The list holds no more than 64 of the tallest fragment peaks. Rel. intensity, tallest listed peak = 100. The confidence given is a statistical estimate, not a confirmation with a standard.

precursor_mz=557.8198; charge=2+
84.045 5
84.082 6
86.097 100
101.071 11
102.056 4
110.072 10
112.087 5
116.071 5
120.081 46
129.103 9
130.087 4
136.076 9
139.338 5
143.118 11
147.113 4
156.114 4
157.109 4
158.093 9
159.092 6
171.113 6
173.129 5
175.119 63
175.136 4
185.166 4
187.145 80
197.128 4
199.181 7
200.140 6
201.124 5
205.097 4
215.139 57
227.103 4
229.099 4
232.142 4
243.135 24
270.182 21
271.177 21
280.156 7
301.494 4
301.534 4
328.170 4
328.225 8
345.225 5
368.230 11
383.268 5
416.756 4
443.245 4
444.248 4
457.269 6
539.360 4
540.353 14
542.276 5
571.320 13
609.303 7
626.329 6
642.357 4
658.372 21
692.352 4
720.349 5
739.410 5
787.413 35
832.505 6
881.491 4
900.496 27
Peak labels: 175.12 is y1 +R, 232.14 is y2 +G, 280.16 is y5++ +PMV, 658.37 is y6 +V, 787.41 is y7 +E, 900.50 is y8 +I, 215.14 is b2 +TL, 328.23 is b3 +I, 457.27 is b4 +E, 157.11 is y1-H2O, 158.09 is y1-NH3, 542.28 is y5-NH3, 197.13 is b2-H2O, 187.15 is a2, 229.10 is PM internal, 243.14 is IE internal, 328.17 is VPM internal, 84.05 is Imm-E-H2O, 86.10 is Imm-L/I, 102.06 is Imm-E, 112.09 is Imm-R-NH3
Top candidate: TLIEVPMVGR
Confidence: near certain
Could also be: none
Calculated monoisotopic mass: 1113.6216 Da
Explained intensity: 59%
Backbone bonds with an ion: 6 of 9
Precursor neutral mass: 1113.625 Da
Order not fixed by the main ion series: T1-L2, P6-V8

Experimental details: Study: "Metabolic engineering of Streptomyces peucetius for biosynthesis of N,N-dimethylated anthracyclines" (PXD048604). In terms of species, the sample is from Streptomyces peucetius subsp. caesius. Peptides were produced with trypsin as the protease. These are HCD spectra acquired on Q Exactive HF.